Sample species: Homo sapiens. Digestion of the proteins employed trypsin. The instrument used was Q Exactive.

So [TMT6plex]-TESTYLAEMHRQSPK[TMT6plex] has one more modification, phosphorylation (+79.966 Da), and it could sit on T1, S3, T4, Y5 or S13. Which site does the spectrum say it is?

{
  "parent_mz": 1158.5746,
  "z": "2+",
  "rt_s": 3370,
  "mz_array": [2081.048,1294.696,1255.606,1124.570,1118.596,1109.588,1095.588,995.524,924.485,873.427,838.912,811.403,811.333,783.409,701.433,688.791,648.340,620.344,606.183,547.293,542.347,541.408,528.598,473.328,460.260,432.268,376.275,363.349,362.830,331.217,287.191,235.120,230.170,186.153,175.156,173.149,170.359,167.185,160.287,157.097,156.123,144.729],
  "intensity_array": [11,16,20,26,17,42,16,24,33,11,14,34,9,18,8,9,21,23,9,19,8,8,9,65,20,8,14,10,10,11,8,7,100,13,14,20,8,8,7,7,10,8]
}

The answer is S13, corresponding to [TMT6plex]-TESTYLAEMHRQS[Phospho]PK[TMT6plex]. It is S13, and not Y5, that fits b(5) at 811.403, b(6) at 924.485 and b(8) at 1124.570. The fragment evidence, b(5) at 811.403, b(6) at 924.485 and b(8) at 1124.570, agrees with S13 but not with T4. ion(s): b(5) at 811.403, b(6) at 924.485 and b(8) at 1124.570 | fits: S13 | does not fit: S3.

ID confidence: 99%
Annotated peaks:
  230.170 intact tag
  473.328 y(2)
  1109.588 parent-H3PO4^2
  811.403 b(5)
  924.485 b(6)
  1124.570 b(8)
  995.524 b(7)
  620.344 a(4)
  648.340 b(4)
  1255.606 b(9)
  460.260 b(2)
  547.293 b(3)
  783.409 a(5)
  1294.696 y(9)-H3PO4
  376.275 y(1)
  838.912 b(12)^2
  873.427 b(13)-H3PO4^2
  331.217 b(1)
  542.347 y(3)-H3PO4
  432.268 a(2)